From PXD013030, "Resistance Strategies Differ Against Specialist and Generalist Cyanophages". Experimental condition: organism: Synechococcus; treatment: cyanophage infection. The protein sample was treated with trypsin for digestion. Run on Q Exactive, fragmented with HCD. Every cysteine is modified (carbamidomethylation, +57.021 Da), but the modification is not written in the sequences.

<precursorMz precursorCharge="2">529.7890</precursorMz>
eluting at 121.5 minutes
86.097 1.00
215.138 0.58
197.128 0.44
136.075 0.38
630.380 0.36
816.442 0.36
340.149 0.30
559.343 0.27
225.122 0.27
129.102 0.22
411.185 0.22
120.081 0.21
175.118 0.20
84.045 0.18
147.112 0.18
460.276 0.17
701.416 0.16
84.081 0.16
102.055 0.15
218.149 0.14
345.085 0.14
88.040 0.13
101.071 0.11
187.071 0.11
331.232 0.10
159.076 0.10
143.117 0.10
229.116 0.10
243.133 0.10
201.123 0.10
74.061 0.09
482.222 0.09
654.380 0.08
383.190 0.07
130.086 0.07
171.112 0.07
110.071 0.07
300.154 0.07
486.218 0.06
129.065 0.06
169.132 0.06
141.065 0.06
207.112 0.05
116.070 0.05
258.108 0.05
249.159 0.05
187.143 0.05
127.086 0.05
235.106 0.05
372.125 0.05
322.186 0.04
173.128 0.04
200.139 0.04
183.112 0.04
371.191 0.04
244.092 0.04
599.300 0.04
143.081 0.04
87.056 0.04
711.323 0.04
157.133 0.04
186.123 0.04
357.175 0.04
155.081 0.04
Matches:
1. ELDAAVEIAK	0.99
Modified residues: none
Molecular formula: C46H79N11O17
Matched intensity: 69%
Residues whose order the peaks leave open: E1-L2
Matched peaks:
- 84.05: Imm-E-H2O
- 84.08: Imm-K-NH3
- 86.10: Imm-L/I
- 88.04: Imm-D
- 102.06: a1
- 129.10: y1-H2O
- 130.09: y1-NH3
- 143.08: internal-AA
- 143.12: internal-AV-CO
- 147.11: y1
- 159.08: internal-DA-CO
- 171.11: internal-AV
- 187.07: internal-DA
- 200.14: y2-H2O
- 201.12: y2-NH3
- 215.14: a2
- 218.15: y2
- 225.12: b2-H2O
- 229.12: internal-LD
- 243.13: b2
- 258.11: internal-DAA
- 300.15: internal-LDA
- 331.23: y3
- 340.15: b3-H2O
- 357.18: internal-DAAV
- 371.19: internal-LDAA
- 411.19: b4-H2O
- 460.28: y4
- 482.22: b5-H2O
- 559.34: y5
- 599.30: b6
- 630.38: y6
- 701.42: y7
- 816.44: y8